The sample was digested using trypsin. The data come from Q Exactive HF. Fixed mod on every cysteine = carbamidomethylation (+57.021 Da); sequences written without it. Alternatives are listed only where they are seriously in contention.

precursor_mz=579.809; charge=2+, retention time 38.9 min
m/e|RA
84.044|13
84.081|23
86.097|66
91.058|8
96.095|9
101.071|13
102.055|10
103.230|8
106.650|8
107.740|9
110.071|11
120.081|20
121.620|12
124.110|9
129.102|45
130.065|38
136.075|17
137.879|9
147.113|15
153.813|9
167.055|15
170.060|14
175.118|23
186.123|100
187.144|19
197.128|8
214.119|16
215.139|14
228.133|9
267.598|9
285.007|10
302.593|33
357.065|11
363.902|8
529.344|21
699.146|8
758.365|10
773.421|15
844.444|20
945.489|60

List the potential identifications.
- NVTAEDLAAVR	0.99

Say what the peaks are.
a(2) 186.12; imm L/I 86.10; y(9) 945.49; y(1) 175.12; y(5) 529.34; y(8) 844.44; b(2) 214.12; y(7) 773.42; imm E-H2O 84.04; imm E 102.06